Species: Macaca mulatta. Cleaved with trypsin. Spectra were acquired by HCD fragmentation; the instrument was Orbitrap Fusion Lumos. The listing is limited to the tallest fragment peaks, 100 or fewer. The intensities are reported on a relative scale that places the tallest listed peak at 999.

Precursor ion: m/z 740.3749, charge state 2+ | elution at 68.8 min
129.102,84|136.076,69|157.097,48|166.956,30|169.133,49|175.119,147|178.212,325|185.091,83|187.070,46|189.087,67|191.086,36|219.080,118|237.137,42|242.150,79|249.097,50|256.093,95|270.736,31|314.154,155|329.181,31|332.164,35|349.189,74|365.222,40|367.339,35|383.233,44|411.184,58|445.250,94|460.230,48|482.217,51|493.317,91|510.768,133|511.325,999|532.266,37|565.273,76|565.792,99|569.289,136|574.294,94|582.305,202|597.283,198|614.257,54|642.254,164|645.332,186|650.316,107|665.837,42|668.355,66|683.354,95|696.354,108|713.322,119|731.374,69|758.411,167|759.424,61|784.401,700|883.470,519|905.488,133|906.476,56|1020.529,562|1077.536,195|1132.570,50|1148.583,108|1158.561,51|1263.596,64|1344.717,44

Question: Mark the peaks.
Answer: y1 at 175.12, y4 at 582.31, y5 at 683.35, y6 at 784.40, y7 at 883.47, y8 at 1020.53, y8(2+) at 510.77, y9 at 1148.58, b2 at 219.08, b3 at 332.16, b5 at 597.28, b6 at 696.35, b10 at 1158.56, y4-NH3 at 565.27, y9-H2O(2+) at 565.79, b3-H2O at 314.15, a2 at 191.09, a5 at 569.29, a6 at 668.36, precursor-H2O(2+) at 731.37, internal HV at 237.14, internal LQ at 242.15, internal SLQ at 329.18, Y immonium at 136.08

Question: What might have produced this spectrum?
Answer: MSLQHVTTPYFR
Assignment confidence: very high, 99%

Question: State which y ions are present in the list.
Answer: y1, y4, y5, y6, y7, y8 and y9.

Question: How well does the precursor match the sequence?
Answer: The m/z should be 740.3743 in theory, so the error is +0.8 ppm.

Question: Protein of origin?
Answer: Serpin domain-containing protein (EGK_18506, A0A5K1UMZ5), residues 269 to 280 (shared; other genes: 1).

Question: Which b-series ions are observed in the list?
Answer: b2, b3, b5, b6 and b10.